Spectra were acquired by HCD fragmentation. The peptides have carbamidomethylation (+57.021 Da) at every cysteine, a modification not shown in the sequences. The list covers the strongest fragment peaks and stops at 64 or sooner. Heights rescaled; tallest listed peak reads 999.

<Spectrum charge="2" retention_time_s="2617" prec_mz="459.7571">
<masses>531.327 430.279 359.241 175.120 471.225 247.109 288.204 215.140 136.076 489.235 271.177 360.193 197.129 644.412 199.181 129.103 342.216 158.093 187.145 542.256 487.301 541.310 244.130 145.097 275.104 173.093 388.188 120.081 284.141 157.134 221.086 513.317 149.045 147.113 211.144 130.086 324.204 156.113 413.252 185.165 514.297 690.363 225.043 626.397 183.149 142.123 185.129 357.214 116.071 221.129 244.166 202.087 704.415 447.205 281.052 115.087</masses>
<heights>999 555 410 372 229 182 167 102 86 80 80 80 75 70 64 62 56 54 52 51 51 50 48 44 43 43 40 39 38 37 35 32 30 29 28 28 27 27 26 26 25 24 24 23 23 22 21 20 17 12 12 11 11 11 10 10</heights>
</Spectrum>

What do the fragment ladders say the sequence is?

Converting the precursor at m/z 459.7571 (2+) to neutral mass gives 917.500 Da.

The y ladder begins at 19.018 (water plus a proton) and is read from the C-terminus:
y1 175.120: +156.102 = R
y2 288.204: +113.084 = L/I
y3 359.241: +71.037 = A
y4 430.279: +71.038 = A
y5 531.327: +101.048 = T
y6 644.412: +113.085 = L/I
The last y ion falls 274.09 short of MH+, which corresponds to a gap of unknown composition

b ladder, starting at 1.007 for a proton, read from the N-terminus:
b? 275.104: +274.097 = a gap of unknown composition
b? 388.188: +113.084 = L/I
b? 489.235: +101.047 = T

From these steps alone: <274.097>LTAALR. L = Leu or Ile.

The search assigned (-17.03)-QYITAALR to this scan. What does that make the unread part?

274.097: (-17.03)-QY, 274.095 by calculation
Whole peptide: calculated 917.497 Da, measured 917.500.

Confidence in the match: 99%
Assigned peaks:
175.120 → y1 +R
288.204 → y2 +L
359.241 → y3 +A
430.279 → y4 +A
531.327 → y5 +T
644.412 → y6 +I
275.104 → b2 +(-17.03)-QY
388.188 → b3 +I
489.235 → b4 +T
158.093 → y1-NH3
271.177 → y2-NH3
342.216 → y3-NH3
413.252 → y4-NH3
513.317 → y5-H2O
514.297 → y5-NH3
626.397 → y6-H2O
471.225 → b4-H2O
247.109 → a2
360.193 → a3
145.097 → internal TA-CO
157.134 → internal AL-CO
173.093 → internal TA
185.129 → internal AL
187.145 → internal IT-CO
197.129 → internal IT-H2O
215.140 → internal IT
244.130 → internal TAA
357.214 → internal ITAA
136.076 → Y immonium